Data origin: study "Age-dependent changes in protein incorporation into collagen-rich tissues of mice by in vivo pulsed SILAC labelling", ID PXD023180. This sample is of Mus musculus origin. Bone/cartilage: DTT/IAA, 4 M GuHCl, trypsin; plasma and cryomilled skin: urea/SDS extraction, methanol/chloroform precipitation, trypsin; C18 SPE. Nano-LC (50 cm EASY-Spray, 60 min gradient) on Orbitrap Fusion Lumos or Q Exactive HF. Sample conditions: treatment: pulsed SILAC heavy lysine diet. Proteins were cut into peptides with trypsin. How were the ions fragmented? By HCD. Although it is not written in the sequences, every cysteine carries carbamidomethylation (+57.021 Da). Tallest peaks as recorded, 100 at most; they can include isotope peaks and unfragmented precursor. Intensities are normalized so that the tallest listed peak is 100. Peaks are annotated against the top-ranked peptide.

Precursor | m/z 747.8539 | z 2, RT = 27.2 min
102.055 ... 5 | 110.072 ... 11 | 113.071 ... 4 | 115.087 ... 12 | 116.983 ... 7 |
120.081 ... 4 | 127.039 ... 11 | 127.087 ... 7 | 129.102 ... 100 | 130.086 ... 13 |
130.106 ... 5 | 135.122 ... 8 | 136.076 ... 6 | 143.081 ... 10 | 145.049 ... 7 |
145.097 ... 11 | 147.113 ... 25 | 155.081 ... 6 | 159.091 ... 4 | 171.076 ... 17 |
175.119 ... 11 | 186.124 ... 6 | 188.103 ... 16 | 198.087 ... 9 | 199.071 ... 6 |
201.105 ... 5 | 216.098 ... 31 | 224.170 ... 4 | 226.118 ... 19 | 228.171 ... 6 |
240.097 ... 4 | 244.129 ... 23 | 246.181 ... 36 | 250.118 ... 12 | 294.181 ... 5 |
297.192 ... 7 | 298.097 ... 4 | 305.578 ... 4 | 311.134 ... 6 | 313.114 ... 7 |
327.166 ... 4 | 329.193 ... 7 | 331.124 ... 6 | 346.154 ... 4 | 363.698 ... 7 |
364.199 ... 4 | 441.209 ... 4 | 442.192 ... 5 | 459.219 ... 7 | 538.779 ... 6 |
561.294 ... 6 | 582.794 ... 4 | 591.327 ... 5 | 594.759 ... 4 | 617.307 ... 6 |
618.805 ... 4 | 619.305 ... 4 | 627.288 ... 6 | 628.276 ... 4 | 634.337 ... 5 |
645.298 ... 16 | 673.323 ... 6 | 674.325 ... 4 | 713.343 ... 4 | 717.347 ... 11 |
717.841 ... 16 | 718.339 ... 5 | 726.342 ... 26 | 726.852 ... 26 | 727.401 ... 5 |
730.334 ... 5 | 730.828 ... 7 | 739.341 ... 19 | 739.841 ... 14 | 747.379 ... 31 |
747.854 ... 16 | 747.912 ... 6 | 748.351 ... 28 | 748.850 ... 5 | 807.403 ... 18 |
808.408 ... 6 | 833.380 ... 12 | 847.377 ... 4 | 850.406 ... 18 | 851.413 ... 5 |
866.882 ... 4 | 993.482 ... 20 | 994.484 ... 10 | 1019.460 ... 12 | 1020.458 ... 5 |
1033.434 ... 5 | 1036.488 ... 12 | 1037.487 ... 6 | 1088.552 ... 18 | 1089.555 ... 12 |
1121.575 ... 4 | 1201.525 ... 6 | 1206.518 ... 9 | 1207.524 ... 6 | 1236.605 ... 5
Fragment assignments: y_1 147.113 | y_2 246.181 | y_5 634.337 | y_7 850.406 | y_8 1036.488 | y_9^2 582.794 | b_2 216.098 | b_3 331.124 | b_4 459.219 | b_5 645.298 | y_1-18 129.102 | y_1-17 130.086 | y_2-18 228.171 | y_5-17 617.307 | y_7-17 833.380 | y_8-17 1019.460 | b_2-18 198.087 | b_2-17 199.071 | b_3-18 313.114 | b_4-18 441.209 | b_4-17 442.192 | b_5-18 627.288 | b_5-17 628.276 | a_2 188.103 | prec-17^2 739.341 | prec^2 747.854 | imm(E) 102.055 | imm(W) 159.091 | y_1-18+i 130.106 | prec-17^2+i 739.841 | prec^2+i 748.351 | prec^2+2i 748.850 | y_7+i 851.413 | y_8-17+i 1020.458 | y_8+i 1037.487
Peptide: NTDKWSECAR[Deamidated]VK (fairly high, 90%)
Modifications: citrullination on R10 | Mass error: -0.0 ppm | Matched intensity: 46%